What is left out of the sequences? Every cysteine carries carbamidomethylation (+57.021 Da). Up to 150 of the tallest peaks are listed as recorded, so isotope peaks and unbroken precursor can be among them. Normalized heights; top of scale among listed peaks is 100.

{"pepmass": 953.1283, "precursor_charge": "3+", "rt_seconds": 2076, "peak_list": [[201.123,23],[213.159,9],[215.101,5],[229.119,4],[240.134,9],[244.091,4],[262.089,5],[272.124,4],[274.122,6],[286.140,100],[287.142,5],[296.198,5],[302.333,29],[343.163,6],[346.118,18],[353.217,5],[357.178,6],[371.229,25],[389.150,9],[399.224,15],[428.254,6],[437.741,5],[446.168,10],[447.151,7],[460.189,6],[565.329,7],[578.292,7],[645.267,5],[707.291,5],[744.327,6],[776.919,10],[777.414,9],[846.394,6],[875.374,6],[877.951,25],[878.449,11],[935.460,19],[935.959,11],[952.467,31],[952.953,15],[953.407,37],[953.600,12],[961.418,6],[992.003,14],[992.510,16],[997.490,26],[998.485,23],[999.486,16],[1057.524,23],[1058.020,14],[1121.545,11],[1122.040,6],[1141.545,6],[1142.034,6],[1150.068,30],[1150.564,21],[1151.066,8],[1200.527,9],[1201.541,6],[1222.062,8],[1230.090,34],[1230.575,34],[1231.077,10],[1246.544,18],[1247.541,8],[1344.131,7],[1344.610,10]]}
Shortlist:
  AVDICGQMIDMAGAGHTAAIHTAPHRR | 0.90
Modified residues: only the fixed ones
Calculated monoisotopic mass: 2856.3694 Da
Precursor error: -2.2 ppm
Share of listed intensity explained: 57%
Neutral mass: 2856.363 Da
Peaks accounted for:
- y4, 565.329
- y7(2+), 437.741
- y15(2+), 776.919
- y17(2+), 877.951
- y18(2+), 935.460
- y19(2+), 992.003
- y20(2+), 1057.524
- y21(2+), 1121.545
- y22(2+), 1150.068
- y23(2+), 1230.090
- y25(2+), 1344.131
- b3, 286.140
- b4, 399.224
- b7, 744.327
- b8, 875.374
- y22-NH3(2+), 1141.545
- a4, 371.229
- int. DI-CO, 201.123
- int. VD, 215.101
- int. DI, 229.119
- int. IC, 274.122
- int. CGQ, 346.118
- int. DIC, 389.150
- int. DICG, 446.168
- b3+i, 287.142
- y15(2+)+i, 777.414
- y17(2+)+i, 878.449
- y18(2+)+i, 935.959
- y19(2+)+i, 992.510
- y20(2+)+i, 1058.020
- y21(2+)+i, 1122.040
- y22(2+)+i, 1150.564
- y22(2+)+2i, 1151.066

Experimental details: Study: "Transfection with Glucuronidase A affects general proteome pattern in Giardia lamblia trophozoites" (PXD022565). The sample was taken from Giardia duodenalis assemblage B. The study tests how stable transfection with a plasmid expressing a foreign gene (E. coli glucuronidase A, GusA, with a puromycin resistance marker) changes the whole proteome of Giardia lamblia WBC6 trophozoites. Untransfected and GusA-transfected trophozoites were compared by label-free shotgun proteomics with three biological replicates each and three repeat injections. Recorded for this sample: strain: WBC6; material: trophozoites; genotype: wild type (untransfected); medium: modified TYI-S-33. Digestion enzyme: trypsin. The instrument in this experiment was Q Exactive HF; ions were fragmented by HCD.